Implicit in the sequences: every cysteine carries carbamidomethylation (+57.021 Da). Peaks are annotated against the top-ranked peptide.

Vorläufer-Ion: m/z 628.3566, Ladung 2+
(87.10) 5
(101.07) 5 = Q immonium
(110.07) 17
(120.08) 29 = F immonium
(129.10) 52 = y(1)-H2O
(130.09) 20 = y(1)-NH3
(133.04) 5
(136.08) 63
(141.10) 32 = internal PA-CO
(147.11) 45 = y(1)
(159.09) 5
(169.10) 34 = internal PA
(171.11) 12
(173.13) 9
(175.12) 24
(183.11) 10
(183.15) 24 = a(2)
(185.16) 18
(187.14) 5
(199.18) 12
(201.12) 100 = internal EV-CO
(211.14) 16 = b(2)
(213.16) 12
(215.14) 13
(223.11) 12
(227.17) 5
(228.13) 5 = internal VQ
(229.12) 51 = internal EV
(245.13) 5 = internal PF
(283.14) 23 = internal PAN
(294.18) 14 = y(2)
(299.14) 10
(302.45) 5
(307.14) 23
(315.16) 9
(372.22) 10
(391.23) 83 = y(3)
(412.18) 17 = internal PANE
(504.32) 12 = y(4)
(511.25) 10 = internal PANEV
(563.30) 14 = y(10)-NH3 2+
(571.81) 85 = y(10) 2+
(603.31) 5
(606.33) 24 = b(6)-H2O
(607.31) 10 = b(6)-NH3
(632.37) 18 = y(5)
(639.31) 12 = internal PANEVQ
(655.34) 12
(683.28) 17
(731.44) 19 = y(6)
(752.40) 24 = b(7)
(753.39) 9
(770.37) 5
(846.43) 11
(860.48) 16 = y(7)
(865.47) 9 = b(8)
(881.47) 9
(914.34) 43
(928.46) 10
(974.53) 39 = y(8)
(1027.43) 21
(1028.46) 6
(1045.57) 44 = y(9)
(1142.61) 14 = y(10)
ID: IPANEVQIPFK, probability 0.99
Modifications: none
Chemical formula: C59H94N14O16
Error: +1.1 ppm
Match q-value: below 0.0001
Measured neutral mass: 1254.699 Da
Stretches of unproven order: none

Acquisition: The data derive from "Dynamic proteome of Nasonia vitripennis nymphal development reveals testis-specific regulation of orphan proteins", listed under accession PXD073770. This sample is of Nasonia vitripennis origin. Proteins were proteolysed with trypsin. Source instrument: Q Exactive HF.